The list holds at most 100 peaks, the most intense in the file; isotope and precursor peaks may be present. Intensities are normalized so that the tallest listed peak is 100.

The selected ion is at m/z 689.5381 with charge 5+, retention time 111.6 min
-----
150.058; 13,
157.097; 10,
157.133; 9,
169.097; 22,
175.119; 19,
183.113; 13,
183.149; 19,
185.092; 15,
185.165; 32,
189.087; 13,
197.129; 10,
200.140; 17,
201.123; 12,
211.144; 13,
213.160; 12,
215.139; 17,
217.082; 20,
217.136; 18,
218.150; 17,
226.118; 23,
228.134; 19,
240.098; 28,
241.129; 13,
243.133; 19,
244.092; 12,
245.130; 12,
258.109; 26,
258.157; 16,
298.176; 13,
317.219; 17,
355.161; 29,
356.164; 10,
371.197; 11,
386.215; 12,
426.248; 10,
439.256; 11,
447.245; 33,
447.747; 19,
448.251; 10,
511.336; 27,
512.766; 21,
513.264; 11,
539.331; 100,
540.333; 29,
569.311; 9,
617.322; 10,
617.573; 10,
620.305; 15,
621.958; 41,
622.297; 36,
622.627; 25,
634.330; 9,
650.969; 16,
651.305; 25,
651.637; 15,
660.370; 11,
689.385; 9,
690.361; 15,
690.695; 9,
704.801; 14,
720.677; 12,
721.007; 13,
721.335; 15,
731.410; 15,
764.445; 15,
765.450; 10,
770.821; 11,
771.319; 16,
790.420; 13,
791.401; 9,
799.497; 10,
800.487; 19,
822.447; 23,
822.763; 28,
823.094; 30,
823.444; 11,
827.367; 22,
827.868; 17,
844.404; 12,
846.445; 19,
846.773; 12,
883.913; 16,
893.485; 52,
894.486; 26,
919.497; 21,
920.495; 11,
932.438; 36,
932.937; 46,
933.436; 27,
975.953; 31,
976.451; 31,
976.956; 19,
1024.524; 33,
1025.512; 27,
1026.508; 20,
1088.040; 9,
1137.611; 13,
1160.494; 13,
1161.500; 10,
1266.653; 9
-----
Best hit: TRPALPQEMLEQVSPLLDQHGSGDSHGMDVAK
Probability correct: 99%
Share of listed intensity explained: 57%
Source protein: Hint domain-containing protein (SPO2693, Q5LQ03)
Position in protein: 286-317
Species: Ruegeria pomeroyi
Measured neutral mass: 3442.654 Da
Peak labels: 200.140 -> y2-H2O+; 201.123 -> y2-NH3+; 218.150 -> y2+; 241.129 -> b2-NH3+; 258.157 -> b2+; 298.176 -> int SPL; 317.219 -> y3+; 355.161 -> int PQE; 356.164 -> int PQE isotope; 426.248 -> b4+; 439.256 -> int PLLD; 447.245 -> b8++; 447.747 -> b8++ isotope; 448.251 -> b8++ 2nd isotope; 511.336 -> a5+; 512.766 -> b9++; 513.264 -> b9++ isotope; 539.331 -> b5+; 540.333 -> b5+ isotope; 569.311 -> b10++; 620.305 -> y6+; 621.958 -> y18+++; 622.297 -> y18+++ isotope; 622.627 -> y18+++ 2nd isotope; 650.969 -> y19+++; 651.305 -> y19+++ isotope; 651.637 -> y19+++ 2nd isotope; 704.801 -> y14-NH3++; 764.445 -> b7+; 765.450 -> b7+ isotope; 770.821 -> y15++; 771.319 -> y15++ isotope; 827.367 -> y16++; 827.868 -> y16++ isotope; 844.404 -> y8+; 883.913 -> y17++; 893.485 -> b8+; 894.486 -> b8+ isotope; 932.438 -> y18++; 932.937 -> y18++ isotope; 933.436 -> y18++ 2nd isotope; 975.953 -> y19++; 976.451 -> y19++ isotope; 976.956 -> y19++ 2nd isotope; 1024.524 -> b9+; 1137.611 -> b10+; 1160.494 -> y12+; 1161.500 -> y12+ isotope; 1266.653 -> b11+

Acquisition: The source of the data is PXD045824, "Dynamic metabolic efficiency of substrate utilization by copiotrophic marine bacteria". Organisms in this study: Alteromonas macleodii and Ruegeria pomeroyi DSS-3. Experimental condition: strain: DSS-3; material: cells; medium: glucose + acetate. The digest was prepared with trypsin. The experiment used Orbitrap Fusion as its mass spectrometer.